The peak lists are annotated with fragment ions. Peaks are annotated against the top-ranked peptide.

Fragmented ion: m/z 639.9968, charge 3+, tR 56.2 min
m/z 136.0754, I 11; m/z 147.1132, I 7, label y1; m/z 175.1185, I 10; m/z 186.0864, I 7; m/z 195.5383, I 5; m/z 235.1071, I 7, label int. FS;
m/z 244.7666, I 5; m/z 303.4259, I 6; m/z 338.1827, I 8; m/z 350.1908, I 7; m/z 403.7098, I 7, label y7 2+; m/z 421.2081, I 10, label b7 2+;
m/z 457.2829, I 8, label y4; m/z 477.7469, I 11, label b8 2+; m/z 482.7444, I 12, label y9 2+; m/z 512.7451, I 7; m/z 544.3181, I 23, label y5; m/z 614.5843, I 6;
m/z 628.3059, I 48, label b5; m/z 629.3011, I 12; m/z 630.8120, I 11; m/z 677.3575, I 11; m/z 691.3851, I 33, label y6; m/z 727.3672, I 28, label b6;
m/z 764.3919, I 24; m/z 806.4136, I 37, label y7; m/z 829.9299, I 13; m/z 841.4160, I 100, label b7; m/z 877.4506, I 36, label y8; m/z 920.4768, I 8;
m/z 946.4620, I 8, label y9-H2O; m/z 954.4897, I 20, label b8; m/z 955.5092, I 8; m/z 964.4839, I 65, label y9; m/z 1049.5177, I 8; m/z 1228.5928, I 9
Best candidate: NRVEEVNISADFSGRPK
Posterior probability: 0.99
Bond coverage: 10 of 16; Protein: GTP pyrophosphokinase (BATR1942_11530, A0ABM5LZJ3); Protein positions: 227-243; Organism: Bacillus atrophaeus; Residues whose order the peaks leave open: N1-E5, G14-P16

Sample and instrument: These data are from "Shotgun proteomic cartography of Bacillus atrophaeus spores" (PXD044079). This sample is of Bacillus atrophaeus ATCC 9372 origin. Sample details: strain: ATCC 9372; material: spores; extract: SDS-PAGE single band, trypsin digest. Proteolytic enzyme: trypsin. MS used: Q Exactive HF.